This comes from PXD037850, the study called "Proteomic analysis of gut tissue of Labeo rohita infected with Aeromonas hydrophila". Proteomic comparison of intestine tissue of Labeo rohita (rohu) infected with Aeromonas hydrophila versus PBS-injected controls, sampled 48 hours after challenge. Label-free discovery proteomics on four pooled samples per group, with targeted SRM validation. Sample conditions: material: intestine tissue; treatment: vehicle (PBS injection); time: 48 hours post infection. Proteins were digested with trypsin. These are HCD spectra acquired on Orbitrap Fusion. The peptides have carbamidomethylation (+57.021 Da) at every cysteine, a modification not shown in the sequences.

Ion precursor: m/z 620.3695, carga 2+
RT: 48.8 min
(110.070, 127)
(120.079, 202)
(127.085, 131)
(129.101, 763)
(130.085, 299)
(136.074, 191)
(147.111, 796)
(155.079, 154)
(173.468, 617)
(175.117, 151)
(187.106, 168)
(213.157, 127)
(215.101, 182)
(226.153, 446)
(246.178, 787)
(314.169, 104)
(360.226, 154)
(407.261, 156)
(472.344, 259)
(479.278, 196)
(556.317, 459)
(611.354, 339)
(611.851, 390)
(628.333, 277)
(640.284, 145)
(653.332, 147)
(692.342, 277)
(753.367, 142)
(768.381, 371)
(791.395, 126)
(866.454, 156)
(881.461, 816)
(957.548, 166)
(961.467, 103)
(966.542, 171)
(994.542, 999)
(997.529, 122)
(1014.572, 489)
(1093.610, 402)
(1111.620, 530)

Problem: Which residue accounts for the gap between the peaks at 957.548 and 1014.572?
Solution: They sit 57.024 apart, and that matches glycine (G) (residue mass 57.021).

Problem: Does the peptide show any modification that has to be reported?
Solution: No, nothing to report.

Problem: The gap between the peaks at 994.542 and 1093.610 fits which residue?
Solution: The gap equals 99.068 and corresponds to valine (V), which has a residue mass of 99.068.

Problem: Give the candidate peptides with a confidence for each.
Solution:
1. KPGPSVSDLIVK, 99%

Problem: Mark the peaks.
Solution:
| m/z | ion |
|---|---|
| 127.085 | internal PG-CO |
| 129.101 | y1-H2O+ |
| 130.085 | y1-NH3+ |
| 147.111 | y1+ |
| 155.079 | internal PG |
| 187.106 | internal SV |
| 213.157 | internal IV |
| 226.153 | b2+ |
| 246.178 | y2+ |
| 472.344 | y4+ |
| 479.278 | y9++ |
| 556.317 | y11++ |
| 611.354 | precursor-H2O++ |
| 611.851 | precursor-NH3++ |
| 768.381 | b8+ |
| 881.461 | b9+ |
| 957.548 | y9+ |
| 994.542 | b10+ |
| 1014.572 | y10+ |
| 1093.610 | b11+ |
| 1111.620 | y11+ |